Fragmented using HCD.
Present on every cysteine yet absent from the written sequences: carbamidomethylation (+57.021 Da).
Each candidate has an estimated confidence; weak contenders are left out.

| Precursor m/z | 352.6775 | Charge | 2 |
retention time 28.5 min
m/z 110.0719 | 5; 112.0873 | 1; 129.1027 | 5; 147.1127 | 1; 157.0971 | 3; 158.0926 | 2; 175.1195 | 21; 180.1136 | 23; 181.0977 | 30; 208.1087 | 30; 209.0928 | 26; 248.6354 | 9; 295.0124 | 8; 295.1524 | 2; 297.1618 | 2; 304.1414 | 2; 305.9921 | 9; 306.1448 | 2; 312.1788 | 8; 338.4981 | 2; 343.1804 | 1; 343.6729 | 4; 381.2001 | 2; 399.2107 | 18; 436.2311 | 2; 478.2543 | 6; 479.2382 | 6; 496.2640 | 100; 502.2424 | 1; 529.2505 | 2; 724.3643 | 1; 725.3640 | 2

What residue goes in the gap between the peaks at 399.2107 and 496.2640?
The separation is 97.0533, consistent with proline (P) at residue mass 97.0528.

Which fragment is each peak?
ion	m/z
y4	496.2640
a2	181.0977
b2	209.0928
y1	175.1195
y3	399.2107
y4^2+	248.6354
y2	312.1788
y4-NH3	479.2382
y4-H2O	478.2543
immonium H	110.0719
p-H2O^2+	343.6729
y5^2+	297.1618
y3-H2O	381.2001
y1-NH3	158.0926
y2-NH3	295.1524
b3	306.1448
immonium R-NH3	112.0873

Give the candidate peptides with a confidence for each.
{"[Gln->pyro-Glu]-QPPSHR": 0.99}

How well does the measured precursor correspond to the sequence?
The deviation from the calculated m/z of 352.6774 is +0.4 ppm.

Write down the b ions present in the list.
b2 and b3.